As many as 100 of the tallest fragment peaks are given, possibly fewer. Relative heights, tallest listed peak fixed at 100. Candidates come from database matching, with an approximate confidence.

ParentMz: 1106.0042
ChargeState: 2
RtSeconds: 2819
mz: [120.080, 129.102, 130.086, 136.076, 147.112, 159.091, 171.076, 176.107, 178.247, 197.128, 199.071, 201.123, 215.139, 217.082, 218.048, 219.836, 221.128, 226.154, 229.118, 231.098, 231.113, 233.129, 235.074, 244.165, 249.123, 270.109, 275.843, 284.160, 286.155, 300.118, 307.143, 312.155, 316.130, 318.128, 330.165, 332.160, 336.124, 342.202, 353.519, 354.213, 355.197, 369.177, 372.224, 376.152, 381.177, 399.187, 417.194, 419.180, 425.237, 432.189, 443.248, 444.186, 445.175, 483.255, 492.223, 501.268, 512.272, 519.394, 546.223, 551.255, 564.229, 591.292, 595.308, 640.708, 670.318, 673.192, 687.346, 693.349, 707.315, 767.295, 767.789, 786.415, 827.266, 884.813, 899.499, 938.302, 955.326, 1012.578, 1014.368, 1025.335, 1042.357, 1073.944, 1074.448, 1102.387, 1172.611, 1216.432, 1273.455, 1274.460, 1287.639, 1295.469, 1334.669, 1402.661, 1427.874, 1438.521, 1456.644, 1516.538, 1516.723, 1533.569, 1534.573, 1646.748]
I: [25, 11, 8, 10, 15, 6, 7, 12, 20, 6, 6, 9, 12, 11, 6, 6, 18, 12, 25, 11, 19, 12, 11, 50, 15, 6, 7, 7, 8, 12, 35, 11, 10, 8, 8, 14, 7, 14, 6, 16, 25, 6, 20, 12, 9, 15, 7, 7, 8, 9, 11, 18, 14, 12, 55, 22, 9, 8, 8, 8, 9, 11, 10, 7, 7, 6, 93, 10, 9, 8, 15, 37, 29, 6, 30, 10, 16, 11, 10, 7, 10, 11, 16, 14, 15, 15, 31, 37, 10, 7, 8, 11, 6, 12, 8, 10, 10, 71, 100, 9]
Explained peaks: 147.112 y1 | 244.165 y2 | 372.224 y3 | 501.268 y4 | 687.346 y5 | 786.415 y6 | 899.499 y7 | 1012.578 y8 | 1172.611 y9 | 1287.639 y10 | 1402.661 y11 | 1516.723 y12 | 249.123 b2 | 129.102 y1-H2O | 130.086 y1-NH3 | 226.154 y2-H2O | 354.213 y3-H2O | 355.197 y3-NH3 | 483.255 y4-H2O | 670.318 y5-NH3 | 231.113 b2-H2O | 332.160 b3-H2O | 1295.469 b11-NH3 | 221.128 a2 | 300.118 internal-TTD-H2O | 318.128 internal-TTD | 444.186 internal-WEQ | 120.080 imm F | 159.091 imm W
Interpretation: FTTDTENDDC(cam)ILVWEQPK, probability 0.90
Elemental formula: C96H143N23O35S; Calculated mass: 2209.9838 Da; Intensity explained: 36%; Cleavages seen: 13 of 17; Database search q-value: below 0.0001; Measured neutral mass: 2209.994 Da; Residues whose order the peaks leave open: F1-T2, T3-E6

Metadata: Sample: Prevotella intermedia ATCC 25611 = DSM 20706. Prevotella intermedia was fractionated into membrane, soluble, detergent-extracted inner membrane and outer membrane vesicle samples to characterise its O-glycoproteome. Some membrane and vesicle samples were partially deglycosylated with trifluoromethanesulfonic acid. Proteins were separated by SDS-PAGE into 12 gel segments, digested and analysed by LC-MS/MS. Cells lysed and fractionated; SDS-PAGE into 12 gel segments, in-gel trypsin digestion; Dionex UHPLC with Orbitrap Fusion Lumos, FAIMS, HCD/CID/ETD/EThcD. The sample: strain: ATCC 25611. The digest was prepared with trypsin. Data were collected on Orbitrap Fusion Lumos.